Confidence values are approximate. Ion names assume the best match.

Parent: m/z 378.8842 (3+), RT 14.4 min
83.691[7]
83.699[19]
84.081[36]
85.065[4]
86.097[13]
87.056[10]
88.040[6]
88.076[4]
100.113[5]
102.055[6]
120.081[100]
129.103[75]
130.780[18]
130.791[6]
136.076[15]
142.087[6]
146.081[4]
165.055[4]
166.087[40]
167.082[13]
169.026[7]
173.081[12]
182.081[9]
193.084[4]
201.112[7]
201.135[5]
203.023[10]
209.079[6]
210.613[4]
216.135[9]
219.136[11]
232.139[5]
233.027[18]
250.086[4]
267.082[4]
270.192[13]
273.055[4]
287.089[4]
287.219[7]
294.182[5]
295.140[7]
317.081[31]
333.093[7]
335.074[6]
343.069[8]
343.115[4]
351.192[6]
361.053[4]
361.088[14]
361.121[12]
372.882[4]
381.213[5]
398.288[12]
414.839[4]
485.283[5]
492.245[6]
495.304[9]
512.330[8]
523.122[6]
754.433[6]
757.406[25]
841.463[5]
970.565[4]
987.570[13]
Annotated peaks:
84.081: imm K-NH3
86.097: imm L/I
87.056: imm N
120.081: imm F
166.087: y1
270.192: b2
294.182: y2
372.882: prec-H2O³⁺
381.213: y3
398.288: b3
485.283: b8²⁺
492.245: y4-NH3
495.304: b4-NH3
512.330: b4
754.433: b6
841.463: b7
Putative IDs:
1. RLKNNQSKF - 99%
Elemental formula: C49H83N17O14; Theoretical neutral mass: 1133.6305 Da; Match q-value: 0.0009

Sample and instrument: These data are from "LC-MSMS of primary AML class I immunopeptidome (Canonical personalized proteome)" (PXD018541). The origin of the sample is Homo sapiens. Experimental condition: material: leukemic blasts; clinical group: acute myeloid leukemia; extract: MHC class I peptides. The peptides under study were measured in the absence of a protease digestion step. For these measurements the instrument was Q Exactive HF.